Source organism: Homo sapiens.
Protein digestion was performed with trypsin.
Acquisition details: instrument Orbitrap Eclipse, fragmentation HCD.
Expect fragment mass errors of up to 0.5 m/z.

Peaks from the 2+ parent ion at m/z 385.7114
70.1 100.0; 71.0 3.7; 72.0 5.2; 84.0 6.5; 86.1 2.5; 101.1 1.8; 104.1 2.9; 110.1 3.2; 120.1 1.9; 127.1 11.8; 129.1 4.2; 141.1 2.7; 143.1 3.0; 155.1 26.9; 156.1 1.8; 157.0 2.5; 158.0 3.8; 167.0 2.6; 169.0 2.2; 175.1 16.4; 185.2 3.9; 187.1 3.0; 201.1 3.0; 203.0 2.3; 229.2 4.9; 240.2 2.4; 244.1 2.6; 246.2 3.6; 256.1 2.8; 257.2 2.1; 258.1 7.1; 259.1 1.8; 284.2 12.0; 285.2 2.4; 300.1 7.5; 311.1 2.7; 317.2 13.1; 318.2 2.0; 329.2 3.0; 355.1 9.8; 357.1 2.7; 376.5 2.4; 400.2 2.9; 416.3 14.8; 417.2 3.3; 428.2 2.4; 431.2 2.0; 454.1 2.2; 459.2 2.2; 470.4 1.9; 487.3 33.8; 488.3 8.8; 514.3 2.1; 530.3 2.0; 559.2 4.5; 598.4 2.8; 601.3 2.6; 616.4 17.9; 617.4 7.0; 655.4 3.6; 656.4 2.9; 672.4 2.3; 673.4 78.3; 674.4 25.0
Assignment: PGEAVAAR
Confidence: 99%
Mods: none | Chemical formula: C32H55N11O11 | Mass error: -0.0 ppm | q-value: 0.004 | Protein match: Thymidine kinase, cytosolic (TK1, P04183) | Position in protein: 212-219 | Species: Homo sapiens | Residues whose order the peaks leave open: none
Labelled peaks:
175.1,y1
246.2,y2
317.2,y3
416.3,y4
487.3,y5
616.4,y6
673.4,y7
155.1,b2
284.2,b3
355.1,b4
598.4,y6-H2O
655.4,y7-H2O
127.1,a2
256.1,a3
72.0,imm(V)
417.2,y4 isotope
488.3,y5 isotope
617.4,y6 isotope
674.4,y7 isotope